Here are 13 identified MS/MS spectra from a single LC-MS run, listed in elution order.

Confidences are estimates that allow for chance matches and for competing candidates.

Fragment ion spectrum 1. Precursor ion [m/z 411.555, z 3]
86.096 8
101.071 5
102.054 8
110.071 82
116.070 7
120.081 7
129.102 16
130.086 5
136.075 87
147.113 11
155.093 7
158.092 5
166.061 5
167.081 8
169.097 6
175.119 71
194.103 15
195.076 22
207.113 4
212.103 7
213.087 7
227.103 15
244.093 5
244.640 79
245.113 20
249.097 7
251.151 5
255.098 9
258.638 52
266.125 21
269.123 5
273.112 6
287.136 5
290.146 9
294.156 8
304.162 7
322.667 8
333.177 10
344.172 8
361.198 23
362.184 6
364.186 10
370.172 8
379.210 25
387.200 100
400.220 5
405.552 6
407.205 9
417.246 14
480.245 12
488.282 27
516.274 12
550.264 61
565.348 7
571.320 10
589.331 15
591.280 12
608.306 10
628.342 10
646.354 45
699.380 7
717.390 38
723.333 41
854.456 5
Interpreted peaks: imm(L/I) 86.096 | imm(Q) 101.071 | imm(E) 102.054 | imm(H) 110.071 | y1-NH3 158.092 | y1 175.119 | b2-NH3 249.097 | LH internal 251.151 | b4++ 258.638 | b2 266.125 | y2-NH3 287.136 | b5++ 294.156 | y2 304.162 | b6++ 322.667 | b3-H2O 361.198 | b3-NH3 362.184 | b7-H2O++ 364.186 | b3 379.210 | y3-NH3 400.220 | prec-H2O+++ 405.552 | y3 417.246 | y4 488.282 | y5-H2O 571.320 | y5 589.331 | y6-H2O 628.342 | y6 646.354 | y7-H2O 699.380 | y7 717.390 | y8 854.456
Candidate: HQLHAGTALER (secure, 99%)
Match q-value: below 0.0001
Species: Toxoplasma gondii
Neutral mass: 1231.643 Da
Probably co-isolated: VDQFGEK, charge 2, m/z 411.70; its peaks: y1 147.113 | y3 333.177 | y4 480.245 | y5 608.306 | y6 723.333

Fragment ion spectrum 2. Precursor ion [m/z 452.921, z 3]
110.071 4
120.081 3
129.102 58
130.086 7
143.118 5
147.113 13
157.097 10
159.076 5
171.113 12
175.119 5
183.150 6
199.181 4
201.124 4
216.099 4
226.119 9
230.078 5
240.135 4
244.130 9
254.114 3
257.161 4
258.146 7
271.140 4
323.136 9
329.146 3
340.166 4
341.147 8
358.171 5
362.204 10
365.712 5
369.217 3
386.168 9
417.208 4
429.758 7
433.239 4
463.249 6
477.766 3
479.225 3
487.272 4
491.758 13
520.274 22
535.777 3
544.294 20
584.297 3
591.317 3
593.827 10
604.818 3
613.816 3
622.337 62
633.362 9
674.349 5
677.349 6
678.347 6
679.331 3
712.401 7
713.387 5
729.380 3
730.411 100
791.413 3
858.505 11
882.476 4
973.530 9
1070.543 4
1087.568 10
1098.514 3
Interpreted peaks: y1-H2O 129.102 | y1-NH3 130.086 | a2 143.118 | y1 147.113 | GV internal 157.097 | SA internal 159.076 | b2 171.113 | LS internal 201.124 | SQ internal 216.099 | ND internal 230.078 | DK internal 244.130 | y2-H2O 257.161 | y2-NH3 258.146 | GVN internal 271.140 | VND internal 329.146 | NDK internal 358.171 | y3 362.204 | y7++ 365.712 | PLSA internal 369.217 | GVND internal 386.168 | y8++ 429.758 | y4 433.239 | y9++ 487.272 | y5 520.274 | y10-NH3++ 535.777 | y10++ 544.294 | y11++ 593.827 | y12-NH3++ 613.816 | y12++ 622.337 | y6 633.362 | y7-H2O 712.401 | y7-NH3 713.387 | y7 730.411 | y8 858.505 | y9 973.530 | y10-NH3 1070.543 | y10 1087.568
Candidate: IGVNDKPLSASQK (secure, 99%)
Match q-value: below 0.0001
Species: Toxoplasma gondii
Neutral mass: 1355.741 Da

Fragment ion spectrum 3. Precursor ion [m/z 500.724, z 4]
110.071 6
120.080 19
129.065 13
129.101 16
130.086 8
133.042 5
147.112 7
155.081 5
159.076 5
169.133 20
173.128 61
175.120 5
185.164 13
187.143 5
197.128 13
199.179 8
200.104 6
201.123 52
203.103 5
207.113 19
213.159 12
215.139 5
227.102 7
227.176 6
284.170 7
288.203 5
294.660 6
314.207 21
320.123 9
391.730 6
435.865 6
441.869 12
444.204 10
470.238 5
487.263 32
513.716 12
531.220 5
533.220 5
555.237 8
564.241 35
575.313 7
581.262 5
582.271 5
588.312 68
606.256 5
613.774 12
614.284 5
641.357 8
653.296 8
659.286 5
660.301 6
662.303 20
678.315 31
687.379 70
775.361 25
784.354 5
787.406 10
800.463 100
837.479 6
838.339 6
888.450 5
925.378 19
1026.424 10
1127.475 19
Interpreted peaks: imm(H) 110.071 | imm(F) 120.080 | b2 129.065 | y1-H2O 129.101 | y1-NH3 130.086 | imm(C(cam)) 133.042 | y1 147.112 | b3 200.104 | y2 284.170 | FGD internal 320.123 | y11+++ 441.869 | y3 444.204 | y8++ 513.716 | y9-H2O++ 555.237 | y9++ 564.241 | y4 581.262 | b7 606.256 | y10++ 613.774 | y11-H2O++ 653.296 | b8-H2O 659.286 | y11++ 662.303 | y5 678.315 | y6 838.339 | y7 925.378 | y8 1026.424 | y9 1127.475
Candidate: GAASFGDAPVTTSC(+57.02)PHC(+57.02)HK (secure, 99%)
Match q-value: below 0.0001
Species: Toxoplasma gondii
Neutral mass: 1998.867 Da

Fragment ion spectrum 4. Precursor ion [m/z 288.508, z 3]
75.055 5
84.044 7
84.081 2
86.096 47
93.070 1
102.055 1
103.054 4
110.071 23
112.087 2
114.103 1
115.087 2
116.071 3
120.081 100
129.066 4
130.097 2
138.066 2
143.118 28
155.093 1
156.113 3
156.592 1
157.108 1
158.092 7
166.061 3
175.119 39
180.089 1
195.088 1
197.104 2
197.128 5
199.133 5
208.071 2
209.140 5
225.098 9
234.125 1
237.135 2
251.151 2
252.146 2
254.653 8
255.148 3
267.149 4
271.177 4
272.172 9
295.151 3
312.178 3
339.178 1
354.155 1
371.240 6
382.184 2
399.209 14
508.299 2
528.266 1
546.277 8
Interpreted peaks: imm(E-H2O) 84.044 | imm(L/I) 86.096 | a1 102.055 | imm(H) 110.071 | imm(R-NH3) 112.087 | y1-H2O 157.108 | y1-NH3 158.092 | y1 175.119 | y4++ 254.653 | y2-NH3 255.148 | y2 272.172 | y3 371.240 | y4 508.299
Candidate: EIIHVPR (secure, 98%)
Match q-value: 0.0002
Species: Toxoplasma gondii
Neutral mass: 862.502 Da

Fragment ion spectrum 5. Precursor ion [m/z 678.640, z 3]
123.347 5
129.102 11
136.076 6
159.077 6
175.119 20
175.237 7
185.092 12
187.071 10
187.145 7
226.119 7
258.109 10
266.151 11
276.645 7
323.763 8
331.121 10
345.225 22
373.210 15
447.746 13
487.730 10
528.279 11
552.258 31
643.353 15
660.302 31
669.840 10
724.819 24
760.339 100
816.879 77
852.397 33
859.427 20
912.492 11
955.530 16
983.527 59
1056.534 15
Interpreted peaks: GE-CO internal 159.077 | y1 175.119 | GE internal 187.071 | GEA internal 258.109 | b4 331.121 | y3 345.225 | y9++ 487.730 | y10++ 552.258 | y12++ 660.302 | y13++ 724.819 | y14++ 760.339 | y15++ 816.879 | y16++ 852.397
Candidate: SGGEALAETDEGRDGEDGIR (probable, 90%)
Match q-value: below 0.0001
Species: Toxoplasma gondii
Neutral mass: 2032.898 Da

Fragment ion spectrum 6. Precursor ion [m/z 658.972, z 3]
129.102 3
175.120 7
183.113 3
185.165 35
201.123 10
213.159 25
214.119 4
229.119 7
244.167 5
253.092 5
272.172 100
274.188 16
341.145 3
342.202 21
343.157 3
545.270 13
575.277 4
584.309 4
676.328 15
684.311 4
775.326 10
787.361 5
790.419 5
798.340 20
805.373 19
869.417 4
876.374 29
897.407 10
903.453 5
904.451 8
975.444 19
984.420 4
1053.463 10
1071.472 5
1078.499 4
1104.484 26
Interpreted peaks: y1 175.120 | GGV internal 214.119 | y2 274.188 | y5 575.277 | y6 676.328 | y7-H2O 787.361 | b8 798.340 | y7 805.373 | a9 869.417 | b9 897.407 | b11-H2O 1053.463 | b11 1071.472 | y10 1078.499
Candidate: RPADEDGGVSSVETADDVR (secure, 99%)
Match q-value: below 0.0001
Species: Toxoplasma gondii
Neutral mass: 1973.894 Da
Probably co-isolated: LVEVTDDGTDPR, charge 2, m/z 658.82; its peaks: b2 213.159 | y2 272.172 | b3 342.202 | y5 545.270 | y7 775.326 | y8 876.374 | y9 975.444 | y10 1104.484

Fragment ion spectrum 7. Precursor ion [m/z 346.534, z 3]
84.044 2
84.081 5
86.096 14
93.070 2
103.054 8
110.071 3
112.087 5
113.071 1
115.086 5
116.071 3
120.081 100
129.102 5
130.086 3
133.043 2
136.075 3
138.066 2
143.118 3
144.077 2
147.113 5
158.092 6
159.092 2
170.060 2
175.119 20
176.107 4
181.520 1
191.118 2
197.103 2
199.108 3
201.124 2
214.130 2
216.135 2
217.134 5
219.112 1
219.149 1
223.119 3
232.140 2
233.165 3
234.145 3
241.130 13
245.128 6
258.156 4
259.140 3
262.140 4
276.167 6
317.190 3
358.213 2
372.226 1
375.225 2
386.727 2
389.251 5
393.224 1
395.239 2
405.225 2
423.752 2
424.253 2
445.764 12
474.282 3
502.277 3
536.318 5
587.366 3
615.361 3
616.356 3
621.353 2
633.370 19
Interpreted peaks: imm(L/I) 86.096 | imm(R-NH3) 112.087 | imm(F) 120.081 | y1-NH3 158.092 | y1 175.119 | PF-CO internal 217.134 | PF internal 245.128 | y2-H2O 258.156 | y2-NH3 259.140 | y2 276.167 | y5++ 317.190 | PFL internal 358.213 | y3-NH3 372.226 | y6-NH3++ 386.727 | y3 389.251 | y6++ 395.239 | b3 405.225 | y7++ 445.764 | a4 474.282 | b4 502.277 | y4 536.318 | y5-H2O 615.361 | y5 633.370
Candidate: FTRPFLTR (secure, 99%)
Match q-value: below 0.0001
Species: Toxoplasma gondii
Neutral mass: 1036.580 Da

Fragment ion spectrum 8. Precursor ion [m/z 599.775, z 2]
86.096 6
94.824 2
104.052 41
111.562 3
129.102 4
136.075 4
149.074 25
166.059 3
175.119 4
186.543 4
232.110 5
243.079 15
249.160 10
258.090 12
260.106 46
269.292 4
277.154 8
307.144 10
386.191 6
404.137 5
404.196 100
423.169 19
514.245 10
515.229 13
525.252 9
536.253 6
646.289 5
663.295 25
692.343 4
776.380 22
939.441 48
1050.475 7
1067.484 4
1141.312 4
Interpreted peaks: imm(L/I) 86.096 | imm(M) 104.052 | y1-H2O 129.102 | imm(Y) 136.075 | a2 232.110 | b2-NH3 243.079 | YI-CO internal 249.160 | PC(+57.02) internal 258.090 | b2 260.106 | YI internal 277.154 | y2 307.144 | y3 404.196 | b3 423.169 | y4-H2O 514.245 | y4-NH3 515.229 | b4 536.253 | y5 663.295 | y6 776.380 | y7 939.441 | y8-NH3 1050.475
Candidate: MQYIMQPC(+57.02)K (secure, 99%)
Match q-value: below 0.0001
Species: Toxoplasma gondii
Neutral mass: 1197.535 Da

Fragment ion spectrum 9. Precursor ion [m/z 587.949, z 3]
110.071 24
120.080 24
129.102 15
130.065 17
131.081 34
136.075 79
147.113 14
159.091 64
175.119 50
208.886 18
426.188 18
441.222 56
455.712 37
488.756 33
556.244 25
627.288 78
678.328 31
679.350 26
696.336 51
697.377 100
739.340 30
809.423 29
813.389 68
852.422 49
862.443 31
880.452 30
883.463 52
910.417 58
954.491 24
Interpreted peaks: imm(H) 110.071 | a2 131.081 | imm(W) 159.091 | y1 175.119 | y3 441.222 | y7++ 455.712 | y4 556.244 | y5 627.288 | b8 739.340 | b9 852.422 | y7 910.417
Candidate: SADIGHGTLPWADHER (probable, 90%)
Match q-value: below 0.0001
Species: Toxoplasma gondii
Neutral mass: 1760.825 Da
Probably co-isolated: EGSHITAIAWGTQVHR, charge 3, m/z 588.30; its peaks: b7 696.336 | y6 697.377 | b9 880.452 | y8 954.491

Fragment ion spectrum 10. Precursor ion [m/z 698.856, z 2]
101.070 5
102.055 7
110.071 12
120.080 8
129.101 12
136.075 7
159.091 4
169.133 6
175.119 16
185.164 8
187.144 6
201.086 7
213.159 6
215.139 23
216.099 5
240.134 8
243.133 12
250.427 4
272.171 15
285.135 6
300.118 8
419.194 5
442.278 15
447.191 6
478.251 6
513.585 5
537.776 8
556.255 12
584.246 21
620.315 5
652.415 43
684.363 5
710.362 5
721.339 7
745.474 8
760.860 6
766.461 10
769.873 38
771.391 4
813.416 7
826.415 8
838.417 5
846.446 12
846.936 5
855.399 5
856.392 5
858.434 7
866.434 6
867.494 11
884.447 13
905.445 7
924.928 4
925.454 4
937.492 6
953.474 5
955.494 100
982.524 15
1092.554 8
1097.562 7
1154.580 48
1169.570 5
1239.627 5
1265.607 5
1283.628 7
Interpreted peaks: imm(E) 102.055 | y1 175.119 | a2 215.139 | b2 243.133 | y2 272.171 | y4 442.278 | y6 652.415 | y7 766.461 | y8 867.494 | y9 982.524 | y10 1097.562 | y11 1154.580 | y12-H2O 1265.607 | y12 1283.628
Candidate: LEGDDTNPLGLPR (secure, 99%)
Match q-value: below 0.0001
Species: Toxoplasma gondii
Neutral mass: 1395.697 Da

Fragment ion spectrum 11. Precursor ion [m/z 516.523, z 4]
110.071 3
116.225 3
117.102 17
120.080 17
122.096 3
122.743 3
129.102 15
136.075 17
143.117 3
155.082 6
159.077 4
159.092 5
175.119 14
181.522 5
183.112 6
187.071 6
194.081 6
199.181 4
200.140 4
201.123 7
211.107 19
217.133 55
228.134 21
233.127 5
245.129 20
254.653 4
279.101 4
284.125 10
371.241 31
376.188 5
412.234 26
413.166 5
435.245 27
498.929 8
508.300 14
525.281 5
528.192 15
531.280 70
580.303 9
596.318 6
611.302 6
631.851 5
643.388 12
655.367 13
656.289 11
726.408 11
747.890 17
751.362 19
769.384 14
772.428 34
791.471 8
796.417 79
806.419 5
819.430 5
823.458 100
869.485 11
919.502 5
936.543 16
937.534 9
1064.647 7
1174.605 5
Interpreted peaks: imm(H) 110.071 | imm(F) 120.080 | PG internal 155.082 | GE-CO internal 159.077 | y1 175.119 | GE internal 187.071 | a2 200.140 | b2-NH3 211.107 | PF-CO internal 217.133 | b2 228.134 | PF internal 245.129 | y4++ 254.653 | PGE internal 284.125 | y3 371.241 | y7++ 412.234 | PGEE internal 413.166 | y13+++ 498.929 | y4 508.300 | PGEED internal 528.192 | y14+++ 531.280 | y15+++ 580.303 | y5 655.367 | PGEEDK internal 656.289 | y6 726.408 | y13++ 747.890 | b14-H2O++ 769.384 | y14++ 796.417 | y7 823.458 | y8 936.543 | y9 1064.647
Candidate: VQPFPGEEDKLPAFHPVR (secure, 99%)
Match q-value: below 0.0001
Species: Toxoplasma gondii
Neutral mass: 2062.063 Da

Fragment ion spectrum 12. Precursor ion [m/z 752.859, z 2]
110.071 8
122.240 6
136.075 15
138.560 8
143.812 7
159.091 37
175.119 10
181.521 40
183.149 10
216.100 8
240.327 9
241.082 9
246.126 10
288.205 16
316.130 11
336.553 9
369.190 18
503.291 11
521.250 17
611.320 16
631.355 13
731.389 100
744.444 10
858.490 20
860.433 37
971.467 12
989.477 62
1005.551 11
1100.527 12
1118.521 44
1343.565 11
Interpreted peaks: y1 175.119 | b2 241.082 | y4 503.291 | y5 631.355 | y6 744.444 | y7 858.490 | y8 1005.551
Candidate: (-17.03)-QEDGSFNLQSIQR (probable, 90%)
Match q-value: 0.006
Species: Toxoplasma gondii
Neutral mass: 1503.703 Da
Probably co-isolated: LSWEEEPLGASMR, charge 2, m/z 752.86; its peaks: y5 521.250 | y7 731.389 | y8 860.433 | y9 989.477 | y10 1118.521

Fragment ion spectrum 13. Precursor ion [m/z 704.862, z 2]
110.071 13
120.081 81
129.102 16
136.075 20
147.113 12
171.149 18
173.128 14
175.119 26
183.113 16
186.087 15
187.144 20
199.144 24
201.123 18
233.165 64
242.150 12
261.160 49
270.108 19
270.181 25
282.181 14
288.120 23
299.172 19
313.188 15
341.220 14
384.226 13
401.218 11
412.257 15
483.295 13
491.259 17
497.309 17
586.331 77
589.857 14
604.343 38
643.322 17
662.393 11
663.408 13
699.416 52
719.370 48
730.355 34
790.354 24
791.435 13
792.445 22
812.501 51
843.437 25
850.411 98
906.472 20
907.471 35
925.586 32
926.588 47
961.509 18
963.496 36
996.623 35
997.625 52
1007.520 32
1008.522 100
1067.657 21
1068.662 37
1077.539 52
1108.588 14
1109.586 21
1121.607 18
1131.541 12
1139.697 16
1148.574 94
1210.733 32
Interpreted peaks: imm(F) 120.081 | y1 175.119 | a2 233.165 | b2 261.160 | LAN internal 299.172 | LANL internal 412.257 | y4 491.259 | y5-H2O 586.331 | y5 604.343 | y6 719.370 | y7 850.411 | y8 963.496 | y9 1077.539 | y10-NH3 1131.541 | y10 1148.574
Candidate: FLANLMDLTTNR (probable, 90%)
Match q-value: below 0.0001
Species: Toxoplasma gondii
Neutral mass: 1407.709 Da

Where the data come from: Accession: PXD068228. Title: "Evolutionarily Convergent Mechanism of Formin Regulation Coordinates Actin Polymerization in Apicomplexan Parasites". The sample was taken from Toxoplasma gondii ME49. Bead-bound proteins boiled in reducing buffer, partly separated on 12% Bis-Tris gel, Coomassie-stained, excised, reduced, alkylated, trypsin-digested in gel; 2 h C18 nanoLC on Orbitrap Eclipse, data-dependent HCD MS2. The sample: strain: ME49; extract: in-gel tryptic digest. Cleavage enzyme: trypsin. Mass spectrometer used: Orbitrap Eclipse.